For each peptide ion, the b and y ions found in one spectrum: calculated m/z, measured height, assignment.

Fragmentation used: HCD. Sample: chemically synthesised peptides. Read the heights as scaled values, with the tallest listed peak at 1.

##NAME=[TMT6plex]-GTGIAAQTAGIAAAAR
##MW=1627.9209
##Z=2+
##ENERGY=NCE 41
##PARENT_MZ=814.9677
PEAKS
1) 175.119 ... 0.920 <y1>
2) 246.156 ... 0.120 <y2>
3) 287.192 ... 0.340 <b1>
4) 317.193 ... 0.120 <y3>
5) 350.709 ... 0.190 <y8(2+)>
6) 388.230 ... 0.400 <y4>
7) 401.233 ... 0.080 <y9(2+)>
8) 445.261 ... 0.840 <b3>
9) 459.267 ... 0.180 <y5>
10) 465.262 ... 0.210 <y10(2+)>
11) 500.780 ... 0.020 <y11(2+)>
12) 558.345 ... 0.740 <b4>
13) 572.352 ... 0.060 <y6>
14) 629.382 ... 1.000 <b5>
15) 700.419 ... 0.730 <b6>
16) 801.458 ... 0.190 <y9>
17) 828.478 ... 0.370 <b7>
18) 929.516 ... 0.260 <y10>
19) 1000.553 ... 0.310 <y11>
20) 1057.584 ... 0.380 <b10>
21) 1071.591 ... 0.290 <y12>
22) 1170.668 ... 0.050 <b11>
23) 1184.675 ... 0.060 <y13>
24) 1241.696 ... 0.150 <y14>
25) 1312.742 ... 0.020 <b13>
26) 1342.744 ... 0.050 <y15>
27) 1383.779 ... 0.020 <b14>

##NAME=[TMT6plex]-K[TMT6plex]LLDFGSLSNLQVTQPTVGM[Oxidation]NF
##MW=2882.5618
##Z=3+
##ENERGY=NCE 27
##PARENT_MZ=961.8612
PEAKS
1) 280.129 ... 0.250 <y2>
2) 427.165 ... 0.060 <y3>
3) 464.815 ... 0.070 <b4(2+)>
4) 484.186 ... 0.190 <y4>
5) 583.254 ... 0.080 <y5>
6) 666.918 ... 0.080 <b8(2+)>
7) 710.434 ... 0.070 <b9(2+)>
8) 767.456 ... 0.250 <b10(2+)>
9) 781.355 ... 0.720 <y7>
10) 823.998 ... 0.420 <b11(2+)>
11) 888.027 ... 1.000 <b12(2+)>
12) 909.413 ... 0.050 <y8>
13) 937.561 ... 0.830 <b13(2+)>
14) 988.085 ... 0.470 <b14(2+)>
15) 1052.114 ... 0.690 <b15(2+)>
16) 1151.165 ... 0.120 <b17(2+)>

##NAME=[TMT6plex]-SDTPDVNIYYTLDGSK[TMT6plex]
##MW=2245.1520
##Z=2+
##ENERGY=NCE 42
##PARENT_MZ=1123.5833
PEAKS
1) 317.202 ... 0.160 <b1>
2) 376.276 ... 0.280 <y1>
3) 432.229 ... 1.000 <b2>
4) 463.308 ... 0.080 <y2>
5) 520.329 ... 0.580 <y3>
6) 533.277 ... 0.260 <b3>
7) 635.356 ... 0.100 <y4>
8) 745.357 ... 0.460 <b5>
9) 748.440 ... 0.060 <y5>
10) 844.425 ... 0.080 <b6>
11) 849.488 ... 0.060 <y6>
12) 958.468 ... 0.190 <b7>
13) 1012.551 ... 0.030 <y7>
14) 1071.552 ... 0.030 <b8>
15) 1175.615 ... 0.020 <y8>
16) 1234.615 ... 0.020 <b9>

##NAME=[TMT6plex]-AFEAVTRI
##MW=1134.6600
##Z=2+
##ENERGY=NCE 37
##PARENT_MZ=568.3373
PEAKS
1) 132.102 ... 0.100 <y1>
2) 288.203 ... 0.070 <y2>
3) 301.207 ... 0.310 <b1>
4) 389.251 ... 0.070 <y3>
5) 448.276 ... 0.170 <b2>
6) 488.319 ... 0.050 <y4>
7) 502.790 ... 0.550 <b7(2+)>
8) 559.356 ... 0.460 <y5>
9) 577.318 ... 0.540 <b3>
10) 648.355 ... 1.000 <b4>
11) 688.399 ... 0.120 <y6>
12) 747.424 ... 0.590 <b5>
13) 835.467 ... 0.200 <y7>
14) 848.472 ... 0.240 <b6>

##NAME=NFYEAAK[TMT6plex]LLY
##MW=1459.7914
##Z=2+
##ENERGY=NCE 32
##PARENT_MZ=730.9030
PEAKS
1) 182.081 ... 0.120 <y1>
2) 262.119 ... 0.790 <b2>
3) 295.165 ... 0.070 <y2>
4) 425.182 ... 0.700 <b3>
5) 527.282 ... 0.250 <b7(2+)>
6) 554.225 ... 0.180 <b4>
7) 583.824 ... 0.120 <b8(2+)>
8) 625.262 ... 0.100 <b5>
9) 765.507 ... 0.510 <y4>
10) 836.544 ... 0.680 <y5>
11) 907.581 ... 0.900 <y6>
12) 1036.624 ... 1.000 <y7>
13) 1053.557 ... 0.290 <b7>
14) 1166.641 ... 0.140 <b8>
15) 1199.687 ... 0.920 <y8>

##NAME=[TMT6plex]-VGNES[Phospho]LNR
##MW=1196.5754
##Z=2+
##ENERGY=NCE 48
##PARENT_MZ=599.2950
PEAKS
1) 175.119 ... 1.000 <y1>
2) 289.162 ... 0.110 <y2>
3) 329.239 ... 0.390 <b1>
4) 386.260 ... 0.230 <b2>
5) 402.246 ... 0.120 <y3>
6) 500.303 ... 0.440 <b3>
7) 629.346 ... 0.210 <b4>

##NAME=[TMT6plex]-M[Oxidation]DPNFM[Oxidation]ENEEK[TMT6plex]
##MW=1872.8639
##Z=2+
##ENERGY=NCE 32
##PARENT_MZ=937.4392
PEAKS
1) 376.276 ... 0.417 <y1>
2) 377.206 ... 0.167 <b1>
3) 492.233 ... 1.000 <b2>
4) 505.318 ... 0.250 <y2>
5) 634.361 ... 0.083 <y3>
6) 748.404 ... 0.250 <y4>
7) 877.446 ... 0.167 <y5>
8) 1382.646 ... 0.667 <y9>
9) 1497.673 ... 0.083 <y10>

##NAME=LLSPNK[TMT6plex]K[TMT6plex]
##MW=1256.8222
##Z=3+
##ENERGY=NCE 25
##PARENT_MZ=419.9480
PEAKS
1) 227.175 ... 0.160 <b2>
2) 314.207 ... 0.070 <b3>
3) 367.270 ... 0.050 <y2(2+)>
4) 376.276 ... 0.120 <y1>
5) 424.292 ... 0.100 <y3(2+)>
6) 472.818 ... 0.610 <y4(2+)>
7) 516.334 ... 1.000 <y5(2+)>
8) 572.876 ... 0.140 <y6(2+)>

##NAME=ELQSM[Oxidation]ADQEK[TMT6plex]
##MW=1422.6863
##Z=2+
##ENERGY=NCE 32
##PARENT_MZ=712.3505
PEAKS
1) 243.134 ... 0.080 <b2>
2) 371.193 ... 0.170 <b3>
3) 376.276 ... 0.660 <y1>
4) 458.225 ... 0.060 <b4>
5) 483.742 ... 0.050 <y6(2+)>
6) 505.318 ... 0.510 <y2>
7) 527.258 ... 0.080 <y7(2+)>
8) 633.377 ... 0.690 <y3>
9) 748.404 ... 0.820 <y4>
10) 819.441 ... 1.000 <y5>
11) 966.476 ... 0.240 <y6>
12) 1053.508 ... 0.570 <y7>
13) 1181.567 ... 0.050 <y8>

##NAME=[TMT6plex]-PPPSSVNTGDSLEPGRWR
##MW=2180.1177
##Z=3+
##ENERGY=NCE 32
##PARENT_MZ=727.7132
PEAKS
1) 175.119 ... 0.160 <y1>
2) 327.223 ... 0.030 <b1>
3) 336.190 ... 0.860 <y5(2+)>
4) 361.198 ... 0.030 <y2>
5) 400.712 ... 0.040 <y6(2+)>
6) 457.254 ... 0.030 <y7(2+)>
7) 500.770 ... 1.000 <y8(2+)>
8) 558.283 ... 0.020 <y9(2+)>
9) 586.794 ... 0.020 <y10(2+)>
10) 608.361 ... 0.040 <b4>
11) 671.374 ... 0.150 <y5>
12) 694.339 ... 0.050 <y12(2+)>
13) 695.393 ... 0.170 <b5>
14) 794.461 ... 0.140 <b6>
15) 800.416 ... 0.030 <y6>
16) 879.432 ... 0.070 <y16(2+)>
17) 908.504 ... 0.060 <b7>
18) 910.971 ... 0.060 <b16(2+)>
19) 927.958 ... 0.280 <y17(2+)>
20) 1000.532 ... 0.070 <y8>
21) 1004.010 ... 0.090 <b17(2+)>
22) 1181.600 ... 0.180 <b10>
23) 1510.759 ... 0.050 <b13>

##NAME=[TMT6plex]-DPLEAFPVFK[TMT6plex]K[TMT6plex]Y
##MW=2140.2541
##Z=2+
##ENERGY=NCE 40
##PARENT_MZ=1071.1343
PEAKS
1) 345.197 ... 1.000 <b1>
2) 442.250 ... 0.090 <b2>
3) 539.339 ... 0.110 <y2>
4) 555.334 ... 0.120 <b3>
5) 620.397 ... 0.080 <y6(2+)>
6) 684.377 ... 0.370 <b4>
7) 693.931 ... 0.030 <y7(2+)>
8) 755.414 ... 0.330 <b5>
9) 896.597 ... 0.110 <y3>
10) 899.039 ... 0.060 <y11(2+)>
11) 902.482 ... 0.120 <b6>
12) 980.597 ... 0.020 <b11(2+)>
13) 999.535 ... 0.020 <b7>
14) 1043.665 ... 0.170 <y4>
15) 1142.734 ... 0.040 <y5>
16) 1239.786 ... 0.340 <y6>
17) 1386.855 ... 0.060 <y7>
18) 1457.892 ... 0.060 <y8>
19) 1797.072 ... 0.030 <y11>

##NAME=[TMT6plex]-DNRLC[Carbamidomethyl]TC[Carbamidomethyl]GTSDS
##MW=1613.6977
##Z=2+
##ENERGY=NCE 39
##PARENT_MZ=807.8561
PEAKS
1) 106.050 ... 0.070 <y1>
2) 221.077 ... 0.180 <y2>
3) 308.109 ... 0.060 <y3>
4) 345.197 ... 0.750 <b1>
5) 459.240 ... 0.120 <b2>
6) 495.255 ... 0.060 <b6(2+)>
7) 575.271 ... 0.220 <b7(2+)>
8) 603.781 ... 0.220 <b8(2+)>
9) 615.341 ... 0.100 <b3>
10) 626.209 ... 0.030 <y6>
11) 654.305 ... 0.220 <b9(2+)>
12) 697.821 ... 0.130 <b10(2+)>
13) 728.425 ... 0.040 <b4>
14) 755.335 ... 1.000 <b11(2+)>
15) 989.504 ... 0.040 <b6>
16) 1149.534 ... 0.040 <b7>
17) 1206.556 ... 0.040 <b8>
18) 1270.515 ... 0.350 <y11>

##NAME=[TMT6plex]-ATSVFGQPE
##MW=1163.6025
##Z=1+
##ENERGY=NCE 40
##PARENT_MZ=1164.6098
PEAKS
1) 148.060 ... 0.040 <y1>
2) 245.113 ... 0.170 <y2>
3) 301.207 ... 0.550 <b1>
4) 402.255 ... 0.500 <b2>
5) 489.287 ... 1.000 <b3>
6) 588.355 ... 0.330 <b4>
7) 735.424 ... 0.090 <b5>
8) 792.445 ... 0.060 <b6>

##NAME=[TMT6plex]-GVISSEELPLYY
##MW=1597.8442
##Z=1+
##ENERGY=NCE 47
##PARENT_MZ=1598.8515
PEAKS
1) 182.081 ... 0.020 <y1>
2) 287.192 ... 1.000 <b1>
3) 345.145 ... 0.020 <y2>
4) 386.260 ... 0.960 <b2>
5) 499.344 ... 0.410 <b3>
6) 586.376 ... 0.390 <b4>
7) 673.408 ... 0.210 <b5>
8) 802.451 ... 0.160 <b6>
9) 931.493 ... 0.050 <b7>